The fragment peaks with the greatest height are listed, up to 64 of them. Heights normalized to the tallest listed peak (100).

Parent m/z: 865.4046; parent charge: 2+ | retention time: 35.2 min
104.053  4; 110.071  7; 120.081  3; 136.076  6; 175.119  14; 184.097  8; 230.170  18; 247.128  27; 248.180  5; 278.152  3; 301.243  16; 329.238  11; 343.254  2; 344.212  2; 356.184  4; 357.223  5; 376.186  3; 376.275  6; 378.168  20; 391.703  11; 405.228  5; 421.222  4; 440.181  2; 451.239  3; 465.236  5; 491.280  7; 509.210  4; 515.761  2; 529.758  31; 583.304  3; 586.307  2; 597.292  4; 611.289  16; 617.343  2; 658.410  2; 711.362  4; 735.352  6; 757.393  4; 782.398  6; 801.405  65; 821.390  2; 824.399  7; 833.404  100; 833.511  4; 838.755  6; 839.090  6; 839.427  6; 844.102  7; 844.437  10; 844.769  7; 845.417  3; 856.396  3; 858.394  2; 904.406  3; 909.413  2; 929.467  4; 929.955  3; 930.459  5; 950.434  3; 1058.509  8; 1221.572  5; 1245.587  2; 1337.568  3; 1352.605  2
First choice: [TMT6plex]-VM[Oxidation]TEDEIM[Oxidation]DMVR
Confidence in the match: 55%
Other possibilities: [TMT6plex]-VM[Oxidation]TEDEIMDM[Oxidation]VR [35%]
Species: Oceanidesulfovibrio marinus
Peak annotations, assuming the first:
- 175.119: y(1)
- 405.228: y(3)
- 909.413: y(7)
- 329.238: b(1)
- 821.390: b(5)
- 950.434: b(6)
- 845.417: y(7)-CH4SO
- 1337.568: y(11)-CH4SO
- 757.393: b(5)-CH4SO
- 301.243: a(1)
- 833.404: precursor-CH4SO++
- 856.396: precursor-H2O++
- 104.053: immonium M
- 230.170: intact tag

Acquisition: Sampled organism(s): Oceanidesulfovibrio marinus. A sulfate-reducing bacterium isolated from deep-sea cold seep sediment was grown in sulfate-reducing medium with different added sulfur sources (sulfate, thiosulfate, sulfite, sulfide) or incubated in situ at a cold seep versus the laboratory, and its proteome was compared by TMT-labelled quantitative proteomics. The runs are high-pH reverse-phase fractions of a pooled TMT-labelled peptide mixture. Experimental condition: run type: fraction series; strain: CS1; material: cells. Digestion enzyme: trypsin. The measurements used Q Exactive Plus as the mass spectrometer and HCD for fragmentation.